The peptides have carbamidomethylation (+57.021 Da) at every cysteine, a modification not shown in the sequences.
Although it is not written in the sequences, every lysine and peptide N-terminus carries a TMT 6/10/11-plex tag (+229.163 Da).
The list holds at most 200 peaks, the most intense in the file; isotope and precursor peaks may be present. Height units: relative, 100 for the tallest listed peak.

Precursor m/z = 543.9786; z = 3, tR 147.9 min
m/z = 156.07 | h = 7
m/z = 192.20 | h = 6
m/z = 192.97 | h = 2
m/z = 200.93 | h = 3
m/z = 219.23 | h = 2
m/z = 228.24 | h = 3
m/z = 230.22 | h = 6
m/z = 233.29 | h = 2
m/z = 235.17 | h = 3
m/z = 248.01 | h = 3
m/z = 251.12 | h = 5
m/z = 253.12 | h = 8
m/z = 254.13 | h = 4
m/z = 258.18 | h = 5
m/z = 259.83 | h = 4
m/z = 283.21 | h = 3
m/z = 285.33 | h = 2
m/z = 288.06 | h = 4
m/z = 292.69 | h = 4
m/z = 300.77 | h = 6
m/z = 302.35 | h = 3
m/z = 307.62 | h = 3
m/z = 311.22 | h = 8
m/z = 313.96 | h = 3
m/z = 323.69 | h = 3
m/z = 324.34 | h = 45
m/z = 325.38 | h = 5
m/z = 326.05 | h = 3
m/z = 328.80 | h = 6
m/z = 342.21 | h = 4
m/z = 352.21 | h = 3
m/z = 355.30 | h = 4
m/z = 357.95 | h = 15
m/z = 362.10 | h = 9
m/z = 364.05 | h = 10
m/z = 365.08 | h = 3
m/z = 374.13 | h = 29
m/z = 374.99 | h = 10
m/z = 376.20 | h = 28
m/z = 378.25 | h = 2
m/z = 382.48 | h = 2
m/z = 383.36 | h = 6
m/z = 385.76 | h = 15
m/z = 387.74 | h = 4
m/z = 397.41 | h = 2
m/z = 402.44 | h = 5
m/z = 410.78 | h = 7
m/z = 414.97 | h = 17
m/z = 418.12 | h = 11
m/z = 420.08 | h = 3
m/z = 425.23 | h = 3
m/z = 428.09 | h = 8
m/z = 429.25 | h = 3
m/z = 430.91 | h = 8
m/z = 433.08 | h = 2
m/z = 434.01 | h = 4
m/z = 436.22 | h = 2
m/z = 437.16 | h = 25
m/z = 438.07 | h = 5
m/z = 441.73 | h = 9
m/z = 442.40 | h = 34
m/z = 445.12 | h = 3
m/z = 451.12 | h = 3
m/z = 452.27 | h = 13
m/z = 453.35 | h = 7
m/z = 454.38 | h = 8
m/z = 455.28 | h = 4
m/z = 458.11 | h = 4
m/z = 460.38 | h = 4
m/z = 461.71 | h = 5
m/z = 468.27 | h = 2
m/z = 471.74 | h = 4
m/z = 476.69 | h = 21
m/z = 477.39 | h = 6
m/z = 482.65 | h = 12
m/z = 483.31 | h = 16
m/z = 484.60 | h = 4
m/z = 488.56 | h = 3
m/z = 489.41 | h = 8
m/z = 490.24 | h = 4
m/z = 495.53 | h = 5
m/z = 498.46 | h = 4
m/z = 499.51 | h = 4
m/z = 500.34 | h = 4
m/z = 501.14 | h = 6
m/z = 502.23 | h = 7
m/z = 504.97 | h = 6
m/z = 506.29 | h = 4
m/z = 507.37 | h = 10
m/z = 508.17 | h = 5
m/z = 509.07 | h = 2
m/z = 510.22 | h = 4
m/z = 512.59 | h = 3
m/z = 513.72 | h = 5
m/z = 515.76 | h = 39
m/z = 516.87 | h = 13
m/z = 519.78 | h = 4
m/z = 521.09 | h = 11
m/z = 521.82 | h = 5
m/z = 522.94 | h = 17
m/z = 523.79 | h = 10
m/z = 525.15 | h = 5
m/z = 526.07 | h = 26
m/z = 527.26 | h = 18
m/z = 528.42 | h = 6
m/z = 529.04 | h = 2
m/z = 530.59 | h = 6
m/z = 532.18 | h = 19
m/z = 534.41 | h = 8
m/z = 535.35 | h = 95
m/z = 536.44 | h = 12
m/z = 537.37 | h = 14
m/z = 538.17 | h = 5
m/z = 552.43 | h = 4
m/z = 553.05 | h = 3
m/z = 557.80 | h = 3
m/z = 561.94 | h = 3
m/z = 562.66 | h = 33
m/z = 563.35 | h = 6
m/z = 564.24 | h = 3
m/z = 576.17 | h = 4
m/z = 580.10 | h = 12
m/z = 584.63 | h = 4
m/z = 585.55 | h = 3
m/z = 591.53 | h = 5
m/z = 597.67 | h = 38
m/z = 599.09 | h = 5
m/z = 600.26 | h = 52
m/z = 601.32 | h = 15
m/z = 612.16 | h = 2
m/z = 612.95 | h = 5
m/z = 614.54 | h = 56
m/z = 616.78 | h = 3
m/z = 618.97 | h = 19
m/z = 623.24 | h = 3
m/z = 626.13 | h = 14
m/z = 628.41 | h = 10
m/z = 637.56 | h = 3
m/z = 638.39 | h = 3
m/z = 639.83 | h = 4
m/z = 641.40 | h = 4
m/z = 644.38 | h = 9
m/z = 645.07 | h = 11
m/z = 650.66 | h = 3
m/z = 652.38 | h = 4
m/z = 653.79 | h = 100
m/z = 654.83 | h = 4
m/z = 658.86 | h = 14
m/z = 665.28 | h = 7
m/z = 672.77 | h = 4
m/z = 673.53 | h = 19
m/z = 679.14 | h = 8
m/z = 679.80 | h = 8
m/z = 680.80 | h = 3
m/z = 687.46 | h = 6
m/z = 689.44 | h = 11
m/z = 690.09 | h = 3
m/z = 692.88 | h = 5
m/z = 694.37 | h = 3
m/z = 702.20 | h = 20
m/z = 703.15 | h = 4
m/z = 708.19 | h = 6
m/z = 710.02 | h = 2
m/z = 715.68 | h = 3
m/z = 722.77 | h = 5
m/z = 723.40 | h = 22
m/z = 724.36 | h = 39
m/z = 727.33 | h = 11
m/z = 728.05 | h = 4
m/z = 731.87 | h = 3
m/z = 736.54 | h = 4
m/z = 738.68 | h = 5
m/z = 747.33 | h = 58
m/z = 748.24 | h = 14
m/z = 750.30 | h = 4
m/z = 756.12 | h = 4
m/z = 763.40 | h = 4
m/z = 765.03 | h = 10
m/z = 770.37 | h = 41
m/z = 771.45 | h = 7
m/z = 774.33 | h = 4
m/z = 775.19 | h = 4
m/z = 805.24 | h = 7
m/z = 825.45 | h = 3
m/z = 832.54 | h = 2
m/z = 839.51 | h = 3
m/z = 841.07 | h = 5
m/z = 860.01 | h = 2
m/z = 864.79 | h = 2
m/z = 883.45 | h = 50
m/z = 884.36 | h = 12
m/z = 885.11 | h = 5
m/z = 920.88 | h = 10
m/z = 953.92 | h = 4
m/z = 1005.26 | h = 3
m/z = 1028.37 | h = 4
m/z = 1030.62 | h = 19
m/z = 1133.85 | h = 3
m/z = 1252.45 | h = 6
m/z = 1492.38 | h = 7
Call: LLQEGIFYLAPH
Posterior probability: 99%
Other candidates: nothing close
PTMs: only the fixed ones
Formula: C76[13C]4H121N16[15N]O19
Calculated mass: 1628.9129 Da
Mass error: +0.6 ppm
Cleavages seen: 8 of 11
From protein: S-adenosyl-L-methionine-dependent methyltransferases superfamily protein (PAPYR_4433, A0ABQ8UN05)
Protein positions: 754-765
Measured neutral mass: 1628.914 Da
Specificity: one end was not made by the enzyme
Residues the ladder does not order: L2-G5
Fragment matches:
653.79  b9^2
747.33  y6
600.26  y5
883.45  b6
770.37  b5
515.76  b7^2
597.67  b8^2
442.40  b6^2
374.13  y6^2
437.16  y4
1030.62  b7
601.32  y5 M+1
748.24  y6 M+1
884.36  b6 M+1
645.07  b9-H2O^2
689.44  b10^2
644.38  y11^2
253.12  y2
156.07  y1
771.45  b5 M+1
438.07  y4 M+1

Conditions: Sample: Paratrimastix pyriformis. Conditions of this sample: material: cells; tmt channels: differential centrifugation subcellular fractions (LOPIT). The protein sample was treated with trypsin for digestion. Fragmentation by CID; spectra measured on Orbitrap Fusion. Fragment masses are of low resolution, good to about 0.5 m/z.